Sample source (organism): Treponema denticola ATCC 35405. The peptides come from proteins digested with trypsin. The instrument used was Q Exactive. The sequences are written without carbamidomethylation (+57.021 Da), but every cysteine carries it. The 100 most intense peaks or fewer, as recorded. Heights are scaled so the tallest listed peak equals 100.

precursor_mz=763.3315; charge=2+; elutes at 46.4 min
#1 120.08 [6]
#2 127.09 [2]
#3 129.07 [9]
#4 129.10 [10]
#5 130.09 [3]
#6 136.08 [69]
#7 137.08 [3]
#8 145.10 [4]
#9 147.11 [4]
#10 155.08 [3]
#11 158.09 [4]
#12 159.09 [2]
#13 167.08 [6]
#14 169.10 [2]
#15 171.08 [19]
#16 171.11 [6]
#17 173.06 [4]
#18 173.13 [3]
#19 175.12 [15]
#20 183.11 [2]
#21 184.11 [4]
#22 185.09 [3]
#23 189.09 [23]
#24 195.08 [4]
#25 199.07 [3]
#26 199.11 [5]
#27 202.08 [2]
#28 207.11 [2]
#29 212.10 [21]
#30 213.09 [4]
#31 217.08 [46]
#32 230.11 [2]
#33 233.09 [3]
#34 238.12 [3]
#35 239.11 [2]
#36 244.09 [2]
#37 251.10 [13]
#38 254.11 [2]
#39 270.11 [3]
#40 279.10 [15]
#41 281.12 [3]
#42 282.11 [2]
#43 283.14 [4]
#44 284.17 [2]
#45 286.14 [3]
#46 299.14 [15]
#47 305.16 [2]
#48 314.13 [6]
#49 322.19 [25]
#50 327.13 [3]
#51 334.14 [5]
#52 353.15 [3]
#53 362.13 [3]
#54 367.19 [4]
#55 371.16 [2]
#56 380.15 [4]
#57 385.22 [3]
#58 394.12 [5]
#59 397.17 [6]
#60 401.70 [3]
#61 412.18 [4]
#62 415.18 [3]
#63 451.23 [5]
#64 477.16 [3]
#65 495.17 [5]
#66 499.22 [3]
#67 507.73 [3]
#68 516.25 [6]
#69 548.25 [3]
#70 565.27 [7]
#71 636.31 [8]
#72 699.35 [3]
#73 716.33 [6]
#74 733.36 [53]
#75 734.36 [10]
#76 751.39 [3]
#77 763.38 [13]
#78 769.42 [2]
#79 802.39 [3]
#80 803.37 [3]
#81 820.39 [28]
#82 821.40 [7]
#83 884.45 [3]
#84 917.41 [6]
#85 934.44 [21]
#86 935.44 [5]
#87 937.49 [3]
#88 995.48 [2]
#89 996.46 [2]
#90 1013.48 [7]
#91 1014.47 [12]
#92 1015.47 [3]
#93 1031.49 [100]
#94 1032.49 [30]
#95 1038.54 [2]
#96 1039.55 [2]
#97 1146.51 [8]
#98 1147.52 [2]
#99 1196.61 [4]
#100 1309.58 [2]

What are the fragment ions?
1031.49: y9, 136.08: imm. Y, 733.36: y6, 217.08: b2, 1032.49: y9 iso1, 820.39: y7, 322.19: y2, 189.09: a2, 212.10: int. PN, 934.44: y8, 299.14: int. PNS, 279.10: int. DY, 175.12: y1, 251.10: int. DY-28, 1014.47: y9-17, 734.36: y6 iso1, 636.31: y5, 1146.51: y10, 565.27: y4, 1013.48: y9-18, 821.40: y7 iso1, 120.08: imm. F, 167.08: int. SP-18, 716.33: y6-17, 917.41: y8-17, 516.25: y9^2+, 495.17: b4, 935.44: y8 iso1, 394.12: int. DYD, 451.23: y3, 367.19: y6^2+, 184.11: int. PN-28, 380.15: b3, 213.09: int. DP, 412.18: int. PANE, 158.09: y1-17, 283.14: int. PAN, 362.13: b3-18, 401.70: y7-18^2+, 507.73: y9-17^2+, 1015.47: y9-17 iso1, 802.39: y7-18, 199.07: b2-18, 185.09: int. SP, 137.08: imm. Y iso1, 477.16: b4-18, 803.37: y7-17, 548.25: y4-17, 281.12: int. PNS-18, 327.13: int. DPN, 1309.58: y11, 169.10: int. PA, 305.16: y2-17, 202.08: int. NS, 244.09: int. NE, 1147.52: y10 iso1

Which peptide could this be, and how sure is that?
TDYDPNSPANEFR (secure, 99%)

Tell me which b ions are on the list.
b2, b3 and b4.

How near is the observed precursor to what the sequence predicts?
The theoretical value, m/z 763.3313, yields a relative error of +0.2 ppm.

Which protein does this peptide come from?
DUF1565 domain-containing protein (TDE_2210, Q73KK8), residues 380 to 392.